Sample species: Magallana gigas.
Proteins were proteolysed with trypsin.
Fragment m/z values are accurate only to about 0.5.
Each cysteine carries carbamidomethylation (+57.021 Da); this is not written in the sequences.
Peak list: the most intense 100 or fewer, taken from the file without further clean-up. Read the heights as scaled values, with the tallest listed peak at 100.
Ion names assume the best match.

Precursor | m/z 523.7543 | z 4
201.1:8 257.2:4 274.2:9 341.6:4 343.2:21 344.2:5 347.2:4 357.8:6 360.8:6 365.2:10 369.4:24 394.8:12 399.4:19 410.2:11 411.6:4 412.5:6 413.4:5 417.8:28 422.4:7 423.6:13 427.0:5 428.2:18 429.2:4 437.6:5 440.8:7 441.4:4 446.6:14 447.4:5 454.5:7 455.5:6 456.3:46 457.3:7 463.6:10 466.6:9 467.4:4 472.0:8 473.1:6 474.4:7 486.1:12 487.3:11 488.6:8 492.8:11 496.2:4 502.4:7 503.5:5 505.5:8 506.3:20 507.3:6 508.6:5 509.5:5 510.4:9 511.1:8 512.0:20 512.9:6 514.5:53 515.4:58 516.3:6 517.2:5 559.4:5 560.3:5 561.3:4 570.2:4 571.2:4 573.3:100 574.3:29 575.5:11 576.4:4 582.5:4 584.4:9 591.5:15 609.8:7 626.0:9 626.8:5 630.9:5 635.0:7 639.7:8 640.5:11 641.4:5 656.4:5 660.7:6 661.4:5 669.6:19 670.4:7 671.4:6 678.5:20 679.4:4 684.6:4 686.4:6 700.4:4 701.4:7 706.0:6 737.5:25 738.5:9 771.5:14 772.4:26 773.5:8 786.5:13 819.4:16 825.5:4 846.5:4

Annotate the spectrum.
{"640.5": "y5", "737.5": "y6 +P", "369.4": "y6++", "456.3": "y8++ +SS", "584.4": "y10++ +QQ", "399.4": "b7++", "591.5": "b10++ +QQQ", "394.8": "b10+++", "678.5": "b12++ +SS", "641.4": "y5 iso1", "738.5": "y6 iso1"}

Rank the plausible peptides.
HKPDGFDQQQSSPLNTHR, 99%

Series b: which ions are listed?
b7, b10 and b12.

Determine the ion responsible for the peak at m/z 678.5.
The ion b12++ accounts for m/z 678.5: the first 12 residues (HKPDGFDQQQSS), charge 2+.

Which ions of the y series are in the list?
y5, y6, y8 and y10.